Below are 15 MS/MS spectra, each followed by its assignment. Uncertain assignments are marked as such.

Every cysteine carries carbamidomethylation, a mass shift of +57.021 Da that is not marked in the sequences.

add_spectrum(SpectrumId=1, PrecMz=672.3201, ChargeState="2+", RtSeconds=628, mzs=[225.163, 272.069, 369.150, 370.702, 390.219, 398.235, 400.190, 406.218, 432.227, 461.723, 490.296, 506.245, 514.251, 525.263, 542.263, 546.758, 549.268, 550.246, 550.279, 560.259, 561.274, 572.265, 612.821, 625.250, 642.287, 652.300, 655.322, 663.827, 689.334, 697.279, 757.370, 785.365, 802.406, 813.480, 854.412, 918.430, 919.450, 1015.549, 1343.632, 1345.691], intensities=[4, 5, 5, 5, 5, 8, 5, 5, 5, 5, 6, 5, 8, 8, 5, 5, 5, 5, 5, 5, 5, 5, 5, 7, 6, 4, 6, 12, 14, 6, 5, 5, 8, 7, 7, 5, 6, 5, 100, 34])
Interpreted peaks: y3 432.227, y5 689.334, y6 802.406, b5 655.322, y4-H2O 542.263, y6-NH3 785.365, y7-NH3²⁺ 461.723, y8-H2O²⁺ 525.263, parent 1343.632
Top hit: FEQHLEQEQR
Probability: 90%
Calculated mass: 1342.6266 Da | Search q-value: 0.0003 | Organism: Mus musculus

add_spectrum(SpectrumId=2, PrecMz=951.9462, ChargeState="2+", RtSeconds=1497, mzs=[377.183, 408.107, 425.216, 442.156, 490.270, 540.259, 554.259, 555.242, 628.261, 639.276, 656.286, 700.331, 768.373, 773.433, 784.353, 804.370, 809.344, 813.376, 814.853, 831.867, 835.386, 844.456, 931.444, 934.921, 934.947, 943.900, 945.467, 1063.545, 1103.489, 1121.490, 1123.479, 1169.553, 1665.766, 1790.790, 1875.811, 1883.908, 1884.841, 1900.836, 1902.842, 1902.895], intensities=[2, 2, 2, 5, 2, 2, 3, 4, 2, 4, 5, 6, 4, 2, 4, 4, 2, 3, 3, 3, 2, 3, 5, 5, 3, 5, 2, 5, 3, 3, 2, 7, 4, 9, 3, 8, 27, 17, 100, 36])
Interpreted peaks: y3 425.216, y4 554.259, y10 1169.553, b3 377.183, b4 490.270
Top hit: YVNLEDADSQTIESYR
Probability: 90%
Calculated mass: 1901.8643 Da | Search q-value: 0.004 | Organism: Mus musculus

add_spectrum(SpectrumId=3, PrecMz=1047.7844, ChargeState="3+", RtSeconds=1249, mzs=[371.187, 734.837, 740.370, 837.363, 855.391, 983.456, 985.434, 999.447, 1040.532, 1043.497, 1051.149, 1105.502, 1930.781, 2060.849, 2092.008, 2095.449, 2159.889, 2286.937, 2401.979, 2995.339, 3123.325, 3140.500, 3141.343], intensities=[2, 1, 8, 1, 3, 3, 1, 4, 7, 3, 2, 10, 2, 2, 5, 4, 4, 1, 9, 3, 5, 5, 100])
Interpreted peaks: y7 740.370, y8 855.391, y9 983.456, y14²⁺ 734.837, b18 1930.781, b21 2286.937, b22 2401.979, parent 3141.343
Top hit: GREDGELEEGELEDDGAEEVQDPPGGQER
Probability: 60%

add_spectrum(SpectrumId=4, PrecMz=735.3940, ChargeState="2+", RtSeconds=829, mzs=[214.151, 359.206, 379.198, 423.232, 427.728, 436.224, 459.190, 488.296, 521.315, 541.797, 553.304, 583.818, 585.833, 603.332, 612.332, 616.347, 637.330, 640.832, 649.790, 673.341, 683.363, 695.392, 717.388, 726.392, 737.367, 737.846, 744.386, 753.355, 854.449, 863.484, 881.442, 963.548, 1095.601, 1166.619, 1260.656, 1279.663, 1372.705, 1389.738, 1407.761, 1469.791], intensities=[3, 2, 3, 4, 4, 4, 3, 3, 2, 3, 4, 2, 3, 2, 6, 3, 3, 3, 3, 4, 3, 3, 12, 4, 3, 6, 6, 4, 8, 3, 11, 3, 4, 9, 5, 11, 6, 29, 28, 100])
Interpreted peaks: y6 717.388, y7 854.449, y7²⁺ 427.728, y9 1095.601, y10²⁺ 612.332, b4 488.296, b5 616.347, y10-H2O²⁺ 603.332, parent-H2O²⁺ 726.392, parent 1469.791
Top hit: FVQLQHGEIDKR
Probability: 90%
Calculated mass: 1468.7787 Da | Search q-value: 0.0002 | Organism: Mus musculus

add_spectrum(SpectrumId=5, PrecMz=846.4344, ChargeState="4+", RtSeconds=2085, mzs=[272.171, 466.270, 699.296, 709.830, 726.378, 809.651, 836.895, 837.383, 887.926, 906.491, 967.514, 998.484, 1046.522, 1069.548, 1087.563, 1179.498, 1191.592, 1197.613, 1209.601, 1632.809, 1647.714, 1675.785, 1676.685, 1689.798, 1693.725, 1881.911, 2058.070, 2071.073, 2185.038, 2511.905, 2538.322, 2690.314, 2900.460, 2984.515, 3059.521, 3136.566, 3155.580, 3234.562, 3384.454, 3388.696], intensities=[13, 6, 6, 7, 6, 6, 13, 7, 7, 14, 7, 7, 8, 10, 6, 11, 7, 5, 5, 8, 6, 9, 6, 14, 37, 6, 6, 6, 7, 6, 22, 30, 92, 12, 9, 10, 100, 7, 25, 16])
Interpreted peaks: y2 272.171, y7 906.491, y8 1069.548, y9 1197.613, y19 2185.038, y24 2690.314, y26 2900.460, y29 3155.580, y21-NH3²⁺ 1209.601, y27-NH3 2984.515, int PGTPL 466.270
Top hit: LNPGTPLPSALHACASGEEVLAQYLQQQHPR
Probability: 90%
Calculated mass: 3381.6888 Da | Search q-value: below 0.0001 | Organism: Mus musculus

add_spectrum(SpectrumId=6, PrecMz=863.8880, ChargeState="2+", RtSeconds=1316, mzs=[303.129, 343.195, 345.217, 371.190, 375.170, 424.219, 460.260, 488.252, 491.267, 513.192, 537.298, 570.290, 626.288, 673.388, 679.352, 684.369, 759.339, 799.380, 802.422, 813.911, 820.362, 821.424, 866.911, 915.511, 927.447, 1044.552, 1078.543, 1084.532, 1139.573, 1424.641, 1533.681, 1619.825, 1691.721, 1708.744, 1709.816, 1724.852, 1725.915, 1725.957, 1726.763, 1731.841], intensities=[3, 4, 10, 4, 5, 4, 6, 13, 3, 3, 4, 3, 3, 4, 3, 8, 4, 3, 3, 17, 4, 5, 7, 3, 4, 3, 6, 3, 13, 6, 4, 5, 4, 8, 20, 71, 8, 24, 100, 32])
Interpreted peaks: y3 424.219, y4 537.298, y5 684.369, y6 821.424, y8 1078.543, y10 1424.641, y12²⁺ 820.362, b3 303.129, b8-H2O²⁺ 513.192, parent 1726.763
Top hit: SSQWCQEHFLNYK
Probability: 90%
Calculated mass: 1725.7569 Da | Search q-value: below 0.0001 | Organism: Mus musculus

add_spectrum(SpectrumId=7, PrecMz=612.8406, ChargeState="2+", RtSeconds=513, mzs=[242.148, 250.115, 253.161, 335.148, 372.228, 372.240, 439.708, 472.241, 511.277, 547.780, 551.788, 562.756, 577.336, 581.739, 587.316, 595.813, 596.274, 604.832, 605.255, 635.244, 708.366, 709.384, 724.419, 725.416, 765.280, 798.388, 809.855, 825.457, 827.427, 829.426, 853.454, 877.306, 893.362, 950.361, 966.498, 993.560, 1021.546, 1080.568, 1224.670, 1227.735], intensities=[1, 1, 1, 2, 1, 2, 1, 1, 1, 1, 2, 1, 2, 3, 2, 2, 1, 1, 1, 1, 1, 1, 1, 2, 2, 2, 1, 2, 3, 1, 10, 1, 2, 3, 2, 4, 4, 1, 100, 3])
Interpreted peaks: y4 372.228, y8 827.427, b2 242.148, b6 724.419, b7 853.454, b9 1021.546, b9²⁺ 511.277, y9-NH3 966.498, y10-NH3²⁺ 547.780, a7 825.457, parent 1224.670
Top hit: IQRPTQEPAGK
Probability: 90%
Calculated mass: 1223.6622 Da | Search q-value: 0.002 | Organism: Mus musculus

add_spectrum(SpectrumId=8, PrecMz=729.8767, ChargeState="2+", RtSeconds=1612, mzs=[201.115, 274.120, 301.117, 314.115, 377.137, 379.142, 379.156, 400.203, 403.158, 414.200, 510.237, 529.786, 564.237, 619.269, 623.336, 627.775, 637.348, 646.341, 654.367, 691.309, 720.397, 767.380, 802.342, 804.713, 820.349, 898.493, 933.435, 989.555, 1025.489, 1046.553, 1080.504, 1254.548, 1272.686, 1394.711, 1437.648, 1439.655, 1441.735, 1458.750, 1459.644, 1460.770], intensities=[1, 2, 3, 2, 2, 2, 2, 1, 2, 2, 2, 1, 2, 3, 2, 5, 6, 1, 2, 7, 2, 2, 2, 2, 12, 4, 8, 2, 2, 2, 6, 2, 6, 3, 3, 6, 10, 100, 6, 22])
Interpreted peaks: y5 654.367, y7 898.493, y10 1272.686, b3 301.117, b4 414.200, y5-NH3 637.348, parent 1458.750
Top hit: ADNIFPFPERPR
Probability: 90%
Calculated mass: 1457.7415 Da | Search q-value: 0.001 | Organism: Mus musculus

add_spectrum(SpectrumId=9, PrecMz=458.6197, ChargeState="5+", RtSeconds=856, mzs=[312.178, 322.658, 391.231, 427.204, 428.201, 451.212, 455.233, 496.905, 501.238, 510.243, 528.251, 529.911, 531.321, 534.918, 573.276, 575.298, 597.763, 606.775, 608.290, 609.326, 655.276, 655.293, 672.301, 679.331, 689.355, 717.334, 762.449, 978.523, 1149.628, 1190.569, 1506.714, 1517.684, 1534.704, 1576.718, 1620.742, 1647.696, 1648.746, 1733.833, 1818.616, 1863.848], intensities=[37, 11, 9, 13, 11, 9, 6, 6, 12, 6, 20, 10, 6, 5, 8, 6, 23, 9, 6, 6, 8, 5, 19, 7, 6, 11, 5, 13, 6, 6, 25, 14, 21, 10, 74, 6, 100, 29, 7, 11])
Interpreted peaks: y2 312.178, y3 427.204, y4 528.251, y11²⁺ 679.331, b5 672.301, b9²⁺ 597.763, b12 1534.704, b13 1648.746, y4-H2O 510.243, b5-NH3 655.276, b12-NH3 1517.684, a12 1506.714, a13 1620.742, int RPSN 455.233
Top hit: DRDREPYFDRPSNITDHR
Probability: 90%
Calculated mass: 2288.0683 Da | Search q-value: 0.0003 | Organism: Mus musculus

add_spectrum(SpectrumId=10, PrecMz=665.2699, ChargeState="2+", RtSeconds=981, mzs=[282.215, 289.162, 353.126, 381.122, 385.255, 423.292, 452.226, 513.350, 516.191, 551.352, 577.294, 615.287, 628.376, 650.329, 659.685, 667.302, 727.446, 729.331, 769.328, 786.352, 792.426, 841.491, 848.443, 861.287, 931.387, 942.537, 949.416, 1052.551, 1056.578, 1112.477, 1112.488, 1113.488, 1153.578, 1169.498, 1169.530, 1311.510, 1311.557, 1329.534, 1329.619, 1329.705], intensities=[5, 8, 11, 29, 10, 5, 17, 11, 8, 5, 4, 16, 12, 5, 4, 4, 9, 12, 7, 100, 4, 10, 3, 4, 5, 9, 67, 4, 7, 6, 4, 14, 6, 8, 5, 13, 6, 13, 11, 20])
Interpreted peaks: y3 289.162, y4 452.226, y5 615.287, y6 729.331, y7 786.352, y8 949.416, y9 1112.477, y10 1169.498, b3 381.122, y7-NH3 769.328, b7-NH3 861.287, a3 353.126, parent 1329.534
Top hit: CGYYGNYYGGR
Probability: 99%
Calculated mass: 1328.5244 Da | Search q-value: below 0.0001

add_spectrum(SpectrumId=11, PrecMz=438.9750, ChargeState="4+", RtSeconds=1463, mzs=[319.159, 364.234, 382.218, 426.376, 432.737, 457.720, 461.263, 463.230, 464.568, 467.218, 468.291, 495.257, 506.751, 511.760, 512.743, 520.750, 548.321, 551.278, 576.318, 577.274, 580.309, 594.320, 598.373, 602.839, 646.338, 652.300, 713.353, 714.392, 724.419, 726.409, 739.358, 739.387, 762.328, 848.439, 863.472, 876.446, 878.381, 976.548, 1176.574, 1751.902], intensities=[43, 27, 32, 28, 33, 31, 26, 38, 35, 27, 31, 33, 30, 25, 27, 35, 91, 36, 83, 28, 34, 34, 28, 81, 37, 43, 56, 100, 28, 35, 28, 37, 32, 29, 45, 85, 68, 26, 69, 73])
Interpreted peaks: y6 714.392, b4 463.230, b5 576.318, b6 739.387, b7 876.446, a5 548.321, int HIYH 551.278
Top hit: (pyro)-QLTHIYHYYIHGPK
Probability: 90%
Calculated mass: 1751.8784 Da | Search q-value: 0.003 | Organism: Mus musculus

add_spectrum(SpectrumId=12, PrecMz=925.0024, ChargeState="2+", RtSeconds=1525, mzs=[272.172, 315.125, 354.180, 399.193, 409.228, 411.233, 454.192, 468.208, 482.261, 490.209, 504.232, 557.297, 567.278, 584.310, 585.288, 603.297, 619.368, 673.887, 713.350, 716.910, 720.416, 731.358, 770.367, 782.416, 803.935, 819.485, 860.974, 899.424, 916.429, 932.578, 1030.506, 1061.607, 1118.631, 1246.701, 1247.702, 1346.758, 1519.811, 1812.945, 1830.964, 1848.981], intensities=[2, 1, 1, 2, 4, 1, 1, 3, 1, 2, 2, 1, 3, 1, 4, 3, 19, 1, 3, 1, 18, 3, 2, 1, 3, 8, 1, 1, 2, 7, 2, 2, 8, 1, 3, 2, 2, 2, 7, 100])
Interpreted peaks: y2 272.172, y3 409.228, y5 619.368, y6 720.416, y7 819.485, y8 932.578, y9 1061.607, y10 1118.631, y11 1246.701, y13²⁺ 716.910, y14 1519.811, y15²⁺ 803.935, b5 504.232, b6 603.297, b7 731.358, b10 1030.506, b4-H2O 399.193, b6-H2O 585.288, b7-H2O 713.350, b8-H2O 770.367, b9-H2O 899.424, parent 1848.981
Top hit: ELSSSVQGELVTPLHPR
Probability: 99%
Calculated mass: 1847.9741 Da | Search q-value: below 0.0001 | Organism: Mus musculus

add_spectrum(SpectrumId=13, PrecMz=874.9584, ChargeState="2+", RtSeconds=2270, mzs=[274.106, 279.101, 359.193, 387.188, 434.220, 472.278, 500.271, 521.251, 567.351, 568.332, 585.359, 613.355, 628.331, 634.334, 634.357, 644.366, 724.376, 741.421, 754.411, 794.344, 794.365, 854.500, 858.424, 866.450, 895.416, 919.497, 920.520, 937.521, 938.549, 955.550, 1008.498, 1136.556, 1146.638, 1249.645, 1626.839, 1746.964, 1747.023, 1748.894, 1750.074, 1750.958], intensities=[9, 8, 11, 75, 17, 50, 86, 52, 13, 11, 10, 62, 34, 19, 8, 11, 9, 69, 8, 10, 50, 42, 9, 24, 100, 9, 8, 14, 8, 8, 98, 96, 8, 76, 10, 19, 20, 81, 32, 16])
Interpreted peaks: y3 434.220, y4 521.251, y5 634.334, y6 794.365, y7 895.416, y8 1008.498, y9 1136.556, y10 1249.645, b4 387.188, b5 500.271, b6 613.355, b7 741.421, b8 854.500, b9 955.550, a4 359.193, a5 472.278, a6 585.359, parent-NH3²⁺ 866.450, int SDA 274.106
Top hit: ISDALLQLTCISCVR
Probability: 99%
Calculated mass: 1747.8961 Da | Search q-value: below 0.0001 | Organism: Mus musculus

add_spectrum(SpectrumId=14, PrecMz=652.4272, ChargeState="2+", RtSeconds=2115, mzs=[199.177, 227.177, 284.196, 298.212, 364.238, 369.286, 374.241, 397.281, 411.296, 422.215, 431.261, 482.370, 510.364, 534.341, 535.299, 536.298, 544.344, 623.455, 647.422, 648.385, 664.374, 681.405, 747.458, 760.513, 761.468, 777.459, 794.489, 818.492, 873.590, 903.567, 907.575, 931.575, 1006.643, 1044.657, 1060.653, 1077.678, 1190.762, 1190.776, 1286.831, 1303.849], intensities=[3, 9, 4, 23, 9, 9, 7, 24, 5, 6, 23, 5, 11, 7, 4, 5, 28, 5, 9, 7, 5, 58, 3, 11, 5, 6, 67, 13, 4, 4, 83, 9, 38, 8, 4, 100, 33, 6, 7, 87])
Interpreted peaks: y3 374.241, y4 431.261, y5 544.344, y6 681.405, y7 794.489, y8 907.575, y9 1006.643, y10 1077.678, y11 1190.762, b2 227.177, b3 298.212, b4 397.281, b5 510.364, b6 623.455, b7 760.513, b8 873.590, b10 1044.657, y6-NH3 664.374, y7-NH3 777.459, y10-NH3 1060.653, a4 369.286, a5 482.370, parent 1303.849, int LAV 284.196, int ILH 364.238, int HLGN 422.215
Top hit: ILAVILHLGNLK
Probability: 99%
Calculated mass: 1302.8387 Da | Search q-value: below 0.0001 | Organism: Mus musculus

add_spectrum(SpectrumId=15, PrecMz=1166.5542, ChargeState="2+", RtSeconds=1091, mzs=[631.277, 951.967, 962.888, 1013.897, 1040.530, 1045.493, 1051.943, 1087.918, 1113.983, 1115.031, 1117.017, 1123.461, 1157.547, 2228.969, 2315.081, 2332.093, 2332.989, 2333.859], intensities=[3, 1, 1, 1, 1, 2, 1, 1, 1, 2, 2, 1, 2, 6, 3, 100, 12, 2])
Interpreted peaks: y20²⁺ 951.967, b8 631.277, parent-H2O²⁺ 1157.547, parent 2332.093
Top hit: TAAEGSGGPSTSQGVDAQATSDIPK
Probability: 60%

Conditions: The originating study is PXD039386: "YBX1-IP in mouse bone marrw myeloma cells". Organism of origin: Mus musculus. Proteins interacting with YBX1 were immunoprecipitated from total lysate of mouse bone marrow myeloma cells using a YBX1 antibody and identified by mass spectrometry. The sample: material: bone marrow myeloma cells; treatment: immunoprecipitation with anti-YBX1 antibody; extract: YBX1 immunoprecipitate, in-gel trypsin digest. Enzymatic digestion was performed using trypsin. Recorded with CID fragmentation (instrument: Q Exactive HF).